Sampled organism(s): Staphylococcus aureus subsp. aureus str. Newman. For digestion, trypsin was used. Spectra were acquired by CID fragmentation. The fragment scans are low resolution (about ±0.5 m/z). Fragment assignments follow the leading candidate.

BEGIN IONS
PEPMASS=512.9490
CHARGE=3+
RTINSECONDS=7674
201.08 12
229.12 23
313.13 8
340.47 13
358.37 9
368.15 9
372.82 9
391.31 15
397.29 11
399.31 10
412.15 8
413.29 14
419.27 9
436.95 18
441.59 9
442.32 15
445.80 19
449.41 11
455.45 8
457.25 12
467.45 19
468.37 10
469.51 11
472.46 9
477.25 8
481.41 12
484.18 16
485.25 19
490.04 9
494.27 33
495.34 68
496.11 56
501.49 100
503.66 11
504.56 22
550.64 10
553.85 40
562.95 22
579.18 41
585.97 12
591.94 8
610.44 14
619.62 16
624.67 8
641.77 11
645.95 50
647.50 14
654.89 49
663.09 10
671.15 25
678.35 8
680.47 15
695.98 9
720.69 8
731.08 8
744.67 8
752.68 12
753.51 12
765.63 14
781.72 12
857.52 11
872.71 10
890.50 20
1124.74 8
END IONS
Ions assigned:
y5	579.18
y6	680.47
y7++	397.29
y8	890.50
y8++	445.80
y9++	481.41
y10	1124.74
y10++	562.95
y11++	619.62
y12++	654.89
b2	229.12
b4	413.29
b6	647.50
b7++	372.82
b8	857.52
b13++	695.98
y10-H2O++	553.85
a2	201.08
y12-H2O++ or b12++	645.95
Candidate sequences:
1) DIAIYAPLTGEFVK: 99%
Modified residues: none
Chemical formula: C73H113N15O21
Intensity explained: 35%
Bonds covered: 9 of 13
Order taken from the database: D1-I2, G10-V13